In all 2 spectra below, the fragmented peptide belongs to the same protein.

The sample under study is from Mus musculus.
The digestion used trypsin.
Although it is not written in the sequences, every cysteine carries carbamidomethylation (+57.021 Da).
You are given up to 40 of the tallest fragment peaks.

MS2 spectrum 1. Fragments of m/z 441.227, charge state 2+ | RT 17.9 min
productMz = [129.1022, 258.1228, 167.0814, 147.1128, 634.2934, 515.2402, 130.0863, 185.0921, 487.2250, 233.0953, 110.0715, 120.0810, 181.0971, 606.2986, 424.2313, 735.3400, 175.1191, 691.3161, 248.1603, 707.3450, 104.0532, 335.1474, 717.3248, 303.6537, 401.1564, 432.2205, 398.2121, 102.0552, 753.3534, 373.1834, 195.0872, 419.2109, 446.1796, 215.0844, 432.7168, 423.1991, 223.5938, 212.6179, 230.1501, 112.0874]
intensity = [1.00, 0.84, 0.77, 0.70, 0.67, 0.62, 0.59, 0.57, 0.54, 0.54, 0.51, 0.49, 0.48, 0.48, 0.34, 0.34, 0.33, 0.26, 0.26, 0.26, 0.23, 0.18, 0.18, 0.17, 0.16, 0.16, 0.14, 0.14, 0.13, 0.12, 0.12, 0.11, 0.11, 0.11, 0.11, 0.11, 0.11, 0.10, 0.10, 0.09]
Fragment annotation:
ion	m/z
y1-H2O	129.1022
y1	147.1128
b5	634.2934
y1-NH3	130.0863
b4	487.2250
immonium F	120.0810
a5	606.2986
b6	735.3400
y2	248.1603
a6	707.3450
b6-H2O	717.3248
p-H2O²⁺	432.2205
b3	373.1834
p-NH3²⁺	432.7168
y2-H2O	230.1501
immonium R-NH3	112.0874
Peptide matches:
1) TRDNFTK (confidence 0.99)

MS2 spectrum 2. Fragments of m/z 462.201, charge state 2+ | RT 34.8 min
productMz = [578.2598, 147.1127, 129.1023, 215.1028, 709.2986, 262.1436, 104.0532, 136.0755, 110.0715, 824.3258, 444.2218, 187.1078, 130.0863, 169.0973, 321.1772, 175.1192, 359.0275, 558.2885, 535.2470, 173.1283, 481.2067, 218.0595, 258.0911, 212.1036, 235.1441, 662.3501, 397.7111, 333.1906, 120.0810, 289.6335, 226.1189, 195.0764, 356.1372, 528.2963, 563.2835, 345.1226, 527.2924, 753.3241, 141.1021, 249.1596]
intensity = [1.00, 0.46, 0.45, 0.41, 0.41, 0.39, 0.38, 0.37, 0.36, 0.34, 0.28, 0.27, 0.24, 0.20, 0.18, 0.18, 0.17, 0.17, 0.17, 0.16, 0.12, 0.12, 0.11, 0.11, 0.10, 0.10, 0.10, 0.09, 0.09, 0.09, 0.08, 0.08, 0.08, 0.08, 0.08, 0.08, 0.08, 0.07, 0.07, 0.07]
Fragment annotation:
ion	m/z
y5	578.2598
y1	147.1127
y1-H2O	129.1023
b2	215.1028
y6	709.2986
immonium M	104.0532
y7	824.3258
a2	187.1078
y1-NH3	130.0863
y3	321.1772
y4	481.2067
int PC	258.0911
y5²⁺	289.6335
int PCS	345.1226
Peptide matches:
1) VDMPCSSK (confidence 0.99)

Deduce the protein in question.
G protein-regulated inducer of neurite outgrowth 1 (Gprin1, Q3UNH4).

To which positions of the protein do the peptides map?
VDMPCSSK (170-177), TRDNFTK (705-711).

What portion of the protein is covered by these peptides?
Coverage: 15 of 932 residues, 2%.